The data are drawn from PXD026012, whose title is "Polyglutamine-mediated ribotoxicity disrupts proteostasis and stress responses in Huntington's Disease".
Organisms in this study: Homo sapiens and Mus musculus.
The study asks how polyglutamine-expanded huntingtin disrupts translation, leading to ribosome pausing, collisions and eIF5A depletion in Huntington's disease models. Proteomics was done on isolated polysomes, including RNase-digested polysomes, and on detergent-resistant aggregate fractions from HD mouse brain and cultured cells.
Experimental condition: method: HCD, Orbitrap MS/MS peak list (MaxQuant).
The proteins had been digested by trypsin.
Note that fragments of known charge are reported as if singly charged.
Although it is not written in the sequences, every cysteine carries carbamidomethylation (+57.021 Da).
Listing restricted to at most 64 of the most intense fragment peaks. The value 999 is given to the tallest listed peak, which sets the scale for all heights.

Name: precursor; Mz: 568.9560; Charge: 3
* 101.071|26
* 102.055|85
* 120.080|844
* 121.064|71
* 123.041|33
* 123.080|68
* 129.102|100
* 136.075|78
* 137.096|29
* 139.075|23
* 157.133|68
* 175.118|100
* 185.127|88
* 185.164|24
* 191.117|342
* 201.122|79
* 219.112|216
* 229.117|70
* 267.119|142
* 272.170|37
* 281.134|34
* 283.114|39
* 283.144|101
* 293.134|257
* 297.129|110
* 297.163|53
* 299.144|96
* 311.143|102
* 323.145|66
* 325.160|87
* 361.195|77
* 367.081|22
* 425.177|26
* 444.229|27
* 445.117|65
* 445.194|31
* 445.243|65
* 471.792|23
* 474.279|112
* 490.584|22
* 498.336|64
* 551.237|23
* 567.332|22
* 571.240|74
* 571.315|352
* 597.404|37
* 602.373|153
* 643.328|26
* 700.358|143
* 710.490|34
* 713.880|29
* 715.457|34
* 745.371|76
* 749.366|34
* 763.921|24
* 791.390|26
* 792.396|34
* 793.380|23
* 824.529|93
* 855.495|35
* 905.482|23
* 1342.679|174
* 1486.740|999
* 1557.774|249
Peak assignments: 102.055 is immonium E, 120.080 is immonium F, 175.118 is y1, 191.117 is a2, 201.122 is internal VT, 219.112 is b2, 229.117 is internal VE, 700.358 is y12++, 1486.740 is y13, 1557.774 is y14
Call: FASNVVEKCVTHASR, 0.65; else something else, 0.35